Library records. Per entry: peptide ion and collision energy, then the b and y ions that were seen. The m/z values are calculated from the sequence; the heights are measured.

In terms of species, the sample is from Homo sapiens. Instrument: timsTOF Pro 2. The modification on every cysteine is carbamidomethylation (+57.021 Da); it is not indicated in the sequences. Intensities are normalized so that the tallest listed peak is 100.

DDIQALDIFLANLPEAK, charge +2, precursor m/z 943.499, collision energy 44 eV
218.150 17 y2
344.145 27 b3
444.245 62 y4
472.204 100 b4
543.241 28 b5
557.329 67 y5
656.325 27 b6
671.372 64 y6
742.409 24 y7
771.352 15 b7
855.493 16 y8
884.436 10 b8
1002.562 26 y9
1031.504 28 b9
1115.646 20 y10
1144.589 26 b10
1230.673 17 y11
1343.757 27 y12
1414.794 26 y13
1442.753 22 b13
1542.853 3 y14

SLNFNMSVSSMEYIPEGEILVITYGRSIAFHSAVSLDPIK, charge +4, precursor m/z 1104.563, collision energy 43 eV
315.166 75 b3
357.250 77 y3
576.278 51 b5
642.851 78 y12(2+)
980.451 22 b9
1066.589 88 y10
1067.483 75 b10
1144.144 100 y21(2+)
1198.523 66 b11
1284.695 20 y12
1327.566 37 b12
1406.766 18 y26(2+)
1675.328 59 b30(2+)

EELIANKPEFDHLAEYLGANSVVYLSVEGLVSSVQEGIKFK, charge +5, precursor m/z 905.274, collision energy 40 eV
294.181 50 y2
372.177 62 b3
422.276 23 y3
485.261 56 b4
556.298 43 b5
592.382 42 y5
611.346 46 y11(2+)
667.888 47 y12(2+)
696.398 54 y13(2+)
712.346 65 b12(2+)
760.920 50 y14(2+)
768.888 62 b13(2+)
798.436 31 b7
804.407 57 b14(2+)
810.454 81 y15(2+)
849.483 39 y7
853.970 95 y16(2+)
868.928 48 b15(2+)
910.512 63 y17(2+)
950.460 71 b16(2+)
992.044 100 y18(2+)
1007.002 52 b17(2+)
1024.531 35 b9
1035.513 41 b18(2+)
1035.583 36 y9
1041.578 59 y19(2+)
1071.031 67 b19(2+)
1091.112 28 y20(2+)
1122.615 65 y10
1128.053 48 b20(2+)
1134.628 20 y21(2+)
1171.569 48 b21(2+)
1171.599 27 b10
1191.649 62 y22(2+)
1221.103 49 b22(2+)
1221.684 54 y11
1270.637 57 b23(2+)
1286.626 5 b11
1352.169 48 b24(2+)
1391.789 36 y13
1393.752 17 y26(2+)
1594.793 5 b29(2+)

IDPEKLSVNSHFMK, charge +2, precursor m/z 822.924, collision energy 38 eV
425.222 10 y3
562.281 56 y4
649.313 94 y5
696.393 77 b6
763.356 32 y6
862.424 64 y7
949.456 69 y8
996.536 100 b9
1062.540 35 y9
1083.568 22 b10
1190.635 7 y10
1319.678 27 y11

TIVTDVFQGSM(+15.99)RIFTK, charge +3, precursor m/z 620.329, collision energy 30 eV
314.207 100 b3
629.350 60 b6
664.414 68 y5
773.390 69 y13(2+)
776.419 45 b7
811.449 68 y6
822.924 94 y14(2+)
879.466 49 y15(2+)
955.503 69 y8

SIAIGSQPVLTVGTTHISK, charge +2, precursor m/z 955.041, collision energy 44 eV
234.145 51 y2
272.160 52 b3
385.245 24 b4
442.266 45 b5
529.298 59 b6
585.336 33 y5
657.357 55 b7
743.405 100 y7
754.409 29 b8
842.473 52 y8
853.478 32 b9
943.521 33 y9
966.562 22 b10
1056.605 16 y10
1067.609 20 b11
1155.673 10 y11
1252.726 21 y12
1380.785 25 y13

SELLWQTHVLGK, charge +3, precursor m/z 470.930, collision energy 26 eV
217.082 30 b2
317.218 37 y3
330.166 41 b3
416.287 47 y4
484.769 92 y8(2+)
541.311 63 y9(2+)
553.346 52 y5
597.853 65 y10(2+)
629.329 100 b5
654.393 30 y6
782.452 62 y7
968.531 41 y8
1081.615 13 y9

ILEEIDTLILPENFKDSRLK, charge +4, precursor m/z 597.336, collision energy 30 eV
356.218 35 b3
447.264 29 y7(2+)
485.261 65 b4
503.330 48 y4
504.285 45 y8(2+)
568.807 43 y9(2+)
598.345 32 b5
617.333 100 y10(2+)
618.357 42 y5
673.875 79 y11(2+)
713.372 45 b6
730.417 84 y12(2+)
746.452 43 y6
786.959 33 y13(2+)
814.419 12 b7
837.483 29 y14(2+)
893.520 54 y7
894.996 60 y15(2+)
927.503 38 b8
1007.563 22 y8
1040.587 39 b9
1233.659 32 y10